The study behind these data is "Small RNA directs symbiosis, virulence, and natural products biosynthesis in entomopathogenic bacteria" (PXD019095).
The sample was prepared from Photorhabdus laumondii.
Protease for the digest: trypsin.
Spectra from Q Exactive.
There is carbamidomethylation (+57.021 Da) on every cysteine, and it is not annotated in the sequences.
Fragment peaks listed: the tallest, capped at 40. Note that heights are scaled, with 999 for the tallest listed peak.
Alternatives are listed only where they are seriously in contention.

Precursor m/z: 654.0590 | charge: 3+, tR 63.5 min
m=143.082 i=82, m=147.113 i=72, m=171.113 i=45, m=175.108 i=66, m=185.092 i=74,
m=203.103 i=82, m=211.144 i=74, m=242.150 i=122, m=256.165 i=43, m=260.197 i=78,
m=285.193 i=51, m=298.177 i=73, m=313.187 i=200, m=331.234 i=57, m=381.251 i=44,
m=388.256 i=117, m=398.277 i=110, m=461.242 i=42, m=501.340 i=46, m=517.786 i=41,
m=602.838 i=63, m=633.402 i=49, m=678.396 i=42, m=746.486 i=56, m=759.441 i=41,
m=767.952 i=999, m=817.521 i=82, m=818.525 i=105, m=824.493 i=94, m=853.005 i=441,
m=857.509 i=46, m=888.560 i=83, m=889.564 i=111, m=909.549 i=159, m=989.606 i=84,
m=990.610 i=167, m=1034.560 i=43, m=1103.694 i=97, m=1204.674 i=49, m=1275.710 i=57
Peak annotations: 147.113 = y1, 260.197 = y2, 331.234 = y3, 388.256 = y4, 501.340 = y5, 857.509 = y8, 767.952 = y14++, 824.493 = y15++, 853.005 = y16++, 909.549 = y17++, 143.082 = b2, 256.165 = b3, 313.187 = b4, 759.441 = y14-NH3++, 285.193 = a4, 171.113 = internal LG, 211.144 = internal LP, 242.150 = internal ALG, 381.251 = internal LGLP, 678.396 = internal PVRPID
Peptide: AALGLPVRPIDENLIGALK - 99%
Mods: none; Precursor mass error: +1.8 ppm; Matched intensity: 65%; Bonds covered: 10 of 18; Source protein: Elongation factor P--(R)-beta-lysine ligase (epmA, Q7MZY6); Protein positions: 270-288